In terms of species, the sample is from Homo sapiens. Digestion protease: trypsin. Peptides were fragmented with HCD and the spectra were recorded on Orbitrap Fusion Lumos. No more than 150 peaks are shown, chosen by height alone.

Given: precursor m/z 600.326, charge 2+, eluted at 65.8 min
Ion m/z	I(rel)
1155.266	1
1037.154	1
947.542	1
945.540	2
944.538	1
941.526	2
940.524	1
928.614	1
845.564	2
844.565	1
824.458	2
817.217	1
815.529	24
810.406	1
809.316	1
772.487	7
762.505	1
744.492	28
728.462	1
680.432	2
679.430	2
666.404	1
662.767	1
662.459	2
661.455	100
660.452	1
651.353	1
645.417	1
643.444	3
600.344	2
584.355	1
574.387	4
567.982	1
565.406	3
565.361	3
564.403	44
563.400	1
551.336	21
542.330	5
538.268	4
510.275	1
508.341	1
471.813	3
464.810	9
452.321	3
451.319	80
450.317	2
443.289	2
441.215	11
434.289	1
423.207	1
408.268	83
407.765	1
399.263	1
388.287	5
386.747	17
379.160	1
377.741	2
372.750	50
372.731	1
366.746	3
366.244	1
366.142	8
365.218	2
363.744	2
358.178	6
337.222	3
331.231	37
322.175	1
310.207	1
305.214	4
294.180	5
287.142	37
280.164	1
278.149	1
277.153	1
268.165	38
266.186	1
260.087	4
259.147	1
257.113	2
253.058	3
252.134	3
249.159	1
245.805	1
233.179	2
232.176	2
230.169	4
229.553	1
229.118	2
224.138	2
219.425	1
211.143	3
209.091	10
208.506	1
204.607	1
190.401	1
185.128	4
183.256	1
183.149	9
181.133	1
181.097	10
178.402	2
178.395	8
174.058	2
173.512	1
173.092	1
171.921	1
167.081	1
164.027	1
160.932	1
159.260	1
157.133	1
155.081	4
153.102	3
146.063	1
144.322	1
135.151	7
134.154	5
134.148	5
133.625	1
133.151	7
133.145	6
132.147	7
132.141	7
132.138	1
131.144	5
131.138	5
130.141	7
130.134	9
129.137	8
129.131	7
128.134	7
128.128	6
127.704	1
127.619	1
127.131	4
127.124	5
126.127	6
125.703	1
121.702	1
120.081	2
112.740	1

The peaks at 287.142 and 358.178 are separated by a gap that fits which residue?
The interval measures 71.036 and matches alanine (A), residue mass 71.037.

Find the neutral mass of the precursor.
1198.637 Da, calculated as (m/z − 1.00728) × 2.

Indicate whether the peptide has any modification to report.
Yes. To be listed: acetylation on the N-terminus, phosphorylation on T4 and a TMTpro tag on K7.

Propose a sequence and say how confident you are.
(+42.01)-MIAT(+79.97)PLK(+304.21) (confidence 99%)

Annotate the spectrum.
[(126.127, "reporter"), (127.124, "reporter"), (127.131, "reporter"), (128.128, "reporter"), (128.134, "reporter"), (129.131, "reporter"), (129.137, "reporter"), (130.134, "reporter"), (130.141, "reporter"), (131.138, "reporter"), (131.144, "reporter"), (132.138, "reporter"), (132.141, "reporter"), (132.147, "reporter"), (133.145, "reporter"), (133.151, "reporter"), (134.148, "reporter"), (134.154, "reporter"), (135.151, "reporter"), (146.063, "a1"), (157.133, "internal IA-CO"), (174.058, "b1"), (183.149, "internal PL-CO"), (185.128, "internal IA"), (211.143, "internal PL"), (253.058, "internal AT(+79.97)"), (259.147, "a2"), (287.142, "b2"), (305.214, "cleaved tag"), (358.178, "b3"), (366.142, "internal IAT(+79.97)"), (372.750, "y4-H3PO4++"), (408.268, "y5-H3PO4++"), (434.289, "y1-NH3"), (441.215, "b4-H3PO4"), (451.319, "y1"), (452.321, "y1 13C"), (464.810, "y6-H3PO4++"), (538.268, "b5-H3PO4"), (551.336, "precursor-H3PO4++"), (564.403, "y2"), (565.406, "y2 13C"), (643.444, "y3-H2O"), (651.353, "b6-H3PO4"), (661.455, "y3"), (662.459, "y3 13C"), (744.492, "y4-H3PO4"), (815.529, "y5-H3PO4"), (824.458, "y4-H2O"), (928.614, "y6-H3PO4")]

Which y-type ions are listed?
y1, y2 and y3.

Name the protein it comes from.
Mis18-binding protein 1 (MIS18BP1, Q6P0N0), residues 1 to 7.

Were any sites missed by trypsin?
No missed sites.

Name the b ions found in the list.
b1, b2 and b3.